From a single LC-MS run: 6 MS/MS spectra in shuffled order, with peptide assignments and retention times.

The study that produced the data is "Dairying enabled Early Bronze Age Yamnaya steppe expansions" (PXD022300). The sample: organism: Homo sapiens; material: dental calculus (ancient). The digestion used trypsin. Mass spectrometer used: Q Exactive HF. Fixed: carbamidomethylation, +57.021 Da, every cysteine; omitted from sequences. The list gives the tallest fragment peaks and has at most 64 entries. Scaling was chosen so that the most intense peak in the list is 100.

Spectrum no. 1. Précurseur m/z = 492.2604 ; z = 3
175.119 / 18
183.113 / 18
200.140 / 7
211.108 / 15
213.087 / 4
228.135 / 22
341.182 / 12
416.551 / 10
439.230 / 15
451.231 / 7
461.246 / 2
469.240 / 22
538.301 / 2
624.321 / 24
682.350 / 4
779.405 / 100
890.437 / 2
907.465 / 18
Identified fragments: 175.119: y1 +R, 439.230: y3 +YT, 538.301: y4 +V, 682.350: y6 +GS, 779.405: y7 +P, 907.465: y8 +Q, 624.321: y11++ +PDK, 416.551: y11+++, 228.135: b2 +LN, 469.240: b9++, 890.437: y8-NH3, 211.108: b2-NH3, 200.140: a2, 213.087: internal PD, 341.182: internal PDK
Putative peptide: LNPDKQPGSVYTR, 99%
Eluted at 19.4 min

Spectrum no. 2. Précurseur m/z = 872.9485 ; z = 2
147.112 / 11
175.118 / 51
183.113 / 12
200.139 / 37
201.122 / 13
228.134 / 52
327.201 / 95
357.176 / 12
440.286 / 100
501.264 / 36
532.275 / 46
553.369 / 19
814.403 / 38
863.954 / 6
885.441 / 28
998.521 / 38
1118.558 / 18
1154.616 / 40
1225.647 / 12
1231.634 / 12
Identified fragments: 147.112: y1 +K, 501.264: y5, 814.403: y9, 885.441: y10 +A, 998.521: y11 +L, 1154.616: y13 +GV, 1225.647: y14 +A, 228.134: b2 +QV, 357.176: b3 +E, 201.122: y2-NH3, 200.139: a2
Putative peptide: QVEYAGVLAGAANPEGAK, 99%
Eluted at 45.5 min

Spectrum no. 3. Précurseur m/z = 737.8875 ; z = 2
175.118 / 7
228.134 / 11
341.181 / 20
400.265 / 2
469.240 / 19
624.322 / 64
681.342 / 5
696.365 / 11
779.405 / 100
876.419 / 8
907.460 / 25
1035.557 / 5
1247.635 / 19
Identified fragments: 175.118: y1 +R, 779.405: y7, 907.460: y8 +Q, 1035.557: y9 +K, 1247.635: y11 +PD, 624.322: y11++, 681.342: y12++ +N, 228.134: b2 +LN, 696.365: b6, 469.240: b9++ +PGS, 341.181: internal PDK
Putative peptide: LNPDKQPGSVYTR, 99%
Eluted at 19.4 min

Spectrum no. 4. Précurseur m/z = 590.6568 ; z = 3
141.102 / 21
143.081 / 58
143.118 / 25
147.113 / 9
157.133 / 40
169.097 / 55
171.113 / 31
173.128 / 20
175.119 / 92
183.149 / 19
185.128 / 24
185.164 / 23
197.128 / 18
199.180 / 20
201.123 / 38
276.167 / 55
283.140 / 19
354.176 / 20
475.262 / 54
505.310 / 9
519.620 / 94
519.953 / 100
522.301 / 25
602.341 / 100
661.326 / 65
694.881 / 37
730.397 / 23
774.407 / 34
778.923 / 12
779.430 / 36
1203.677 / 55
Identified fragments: 175.119: y1 +R, 276.167: y2 +T, 522.301: y4 +FV, 1203.677: y10, 602.341: y10++, 694.881: y12++ +NA, 730.397: y13++ +A, 778.923: y14++ +P, 519.620: y14+++, 143.081: b2 +AA, 283.140: internal PAN, 354.176: internal APAN, 519.953: y14+++ isotope
Putative peptide: AAAPANAPEDVIKFVTR, 99%
Eluted at 59.9 min

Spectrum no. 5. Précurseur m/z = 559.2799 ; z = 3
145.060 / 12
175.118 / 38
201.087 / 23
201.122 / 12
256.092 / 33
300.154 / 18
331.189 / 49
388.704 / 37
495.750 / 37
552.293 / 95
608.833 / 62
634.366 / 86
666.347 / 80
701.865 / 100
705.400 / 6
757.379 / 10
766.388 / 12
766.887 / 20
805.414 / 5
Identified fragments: 175.118: y1 +R, 331.189: y6++, 388.704: y7++ +D, 495.750: y9++ +VD, 552.293: y10++ +I, 608.833: y11++ +I, 666.347: y12++ +D, 701.865: y13++ +A, 766.388: y14++ +E, 145.060: b2 +GS, 757.379: y14-H2O++, 256.092: b3-H2O, 201.087: internal EA, 300.154: internal ADI, 766.887: y14++ isotope
Putative peptide: GSEADIIVDDSGVSRR, 99%
Eluted at 33.6 min

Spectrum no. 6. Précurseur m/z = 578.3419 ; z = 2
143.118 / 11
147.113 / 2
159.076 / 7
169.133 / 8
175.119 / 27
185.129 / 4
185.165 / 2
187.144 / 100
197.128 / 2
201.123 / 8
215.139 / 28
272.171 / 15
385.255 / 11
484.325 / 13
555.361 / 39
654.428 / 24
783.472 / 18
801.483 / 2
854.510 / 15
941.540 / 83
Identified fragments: 175.119: y1 +R, 272.171: y2 +P, 385.255: y3 +I, 484.325: y4 +V, 555.361: y5 +A, 654.428: y6 +V, 783.472: y7 +E, 854.510: y8 +A, 941.540: y9 +S, 215.139: b2 +TL, 197.128: b2-H2O, 187.144: a2, 159.076: internal SA, 201.123: internal LS
Putative peptide: TLSAEVAVIPR, 99%
Eluted at 47.0 min